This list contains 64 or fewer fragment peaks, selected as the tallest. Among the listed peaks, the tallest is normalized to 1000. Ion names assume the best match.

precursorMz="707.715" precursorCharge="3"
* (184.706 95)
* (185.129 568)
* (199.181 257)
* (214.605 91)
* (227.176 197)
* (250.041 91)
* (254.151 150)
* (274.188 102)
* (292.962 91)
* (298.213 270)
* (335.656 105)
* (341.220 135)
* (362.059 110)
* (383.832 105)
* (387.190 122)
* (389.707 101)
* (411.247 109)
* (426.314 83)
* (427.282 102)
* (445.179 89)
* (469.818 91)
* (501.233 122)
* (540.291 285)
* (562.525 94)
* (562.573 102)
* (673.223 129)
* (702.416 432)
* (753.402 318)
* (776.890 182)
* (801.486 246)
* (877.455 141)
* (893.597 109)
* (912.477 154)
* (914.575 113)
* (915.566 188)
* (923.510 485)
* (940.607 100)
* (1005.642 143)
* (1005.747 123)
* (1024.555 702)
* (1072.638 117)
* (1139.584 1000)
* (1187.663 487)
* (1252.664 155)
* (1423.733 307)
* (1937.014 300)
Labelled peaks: 185.13: b2, 298.21: b3, 912.48: y16++, 1937.01: y17
Interpretation: LALDNYEIVKSNGNRLSSK (confidence 60%); anything else (confidence 40%)

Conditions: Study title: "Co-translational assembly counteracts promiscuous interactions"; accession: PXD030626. Organism of origin: Saccharomyces cerevisiae. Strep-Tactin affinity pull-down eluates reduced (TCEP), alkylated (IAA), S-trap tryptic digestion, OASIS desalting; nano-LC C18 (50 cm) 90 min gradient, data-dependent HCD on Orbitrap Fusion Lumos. Experimental condition: material: affinity pull-down eluate. Proteins were cut into peptides with trypsin. Source instrument: Orbitrap Fusion Lumos. Processing: isotope clusters collapsed and converted to charge 1; other peaks left as measured.